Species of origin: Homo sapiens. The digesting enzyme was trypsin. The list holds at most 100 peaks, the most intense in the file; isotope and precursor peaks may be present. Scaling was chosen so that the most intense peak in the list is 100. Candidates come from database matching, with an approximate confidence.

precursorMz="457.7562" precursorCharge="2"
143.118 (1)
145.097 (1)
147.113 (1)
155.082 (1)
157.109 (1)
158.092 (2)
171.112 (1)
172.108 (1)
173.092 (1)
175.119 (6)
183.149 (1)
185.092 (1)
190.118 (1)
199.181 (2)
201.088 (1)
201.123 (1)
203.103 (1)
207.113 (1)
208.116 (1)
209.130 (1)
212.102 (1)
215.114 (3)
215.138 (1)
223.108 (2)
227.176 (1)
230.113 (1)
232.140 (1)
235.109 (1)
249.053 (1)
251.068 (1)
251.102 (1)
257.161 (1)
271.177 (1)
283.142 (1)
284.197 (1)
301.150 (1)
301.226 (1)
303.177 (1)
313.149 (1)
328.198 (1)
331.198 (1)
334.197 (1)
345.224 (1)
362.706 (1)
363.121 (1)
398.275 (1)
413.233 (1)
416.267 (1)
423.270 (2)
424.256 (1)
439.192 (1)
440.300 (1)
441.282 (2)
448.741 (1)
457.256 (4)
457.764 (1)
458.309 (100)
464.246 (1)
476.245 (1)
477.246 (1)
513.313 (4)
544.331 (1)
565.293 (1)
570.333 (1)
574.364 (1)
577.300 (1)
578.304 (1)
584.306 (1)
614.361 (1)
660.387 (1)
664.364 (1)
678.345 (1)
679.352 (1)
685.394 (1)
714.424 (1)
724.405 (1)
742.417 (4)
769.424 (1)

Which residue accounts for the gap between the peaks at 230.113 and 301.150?
Gap of 71.037 observed, consistent with residue mass 71.037 for alanine (A).

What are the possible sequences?
1) ATGATPIAGR (near certain, 99%)

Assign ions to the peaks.
175.119 is y1 | 513.313 is y5 | 742.417 is y8 | 215.114 is y2-NH3 | 158.092 is y1-NH3 | 614.361 is y6 | 173.092 is b2 | 145.097 is a2 | 212.102 is b3-H2O | 232.140 is y2 | 230.113 is b3 | 283.142 is b4-H2O | 257.161 is y5^2 | 413.233 is y9-H2O^2 | 685.394 is y7 | 303.177 is y3 | 155.082 is b2-H2O | 724.405 is y8-H2O | 301.150 is b4 | 157.109 is y1-H2O | 334.197 is y7-H2O^2 | 362.706 is y8-H2O^2

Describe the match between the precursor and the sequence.
Taking 457.7563 as the calculated m/z, the error equals -0.3 ppm.

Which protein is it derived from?
Small ribosomal subunit protein uS2B (RPSA2, A0A8I5KQE6), residues 93 to 102 (not unique: other genes encoding it, 1).

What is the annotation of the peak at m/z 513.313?
The ion y5 accounts for m/z 513.313: the last 5 residues (PIAGR), charge 1+.

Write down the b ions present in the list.
b2, b3 and b4.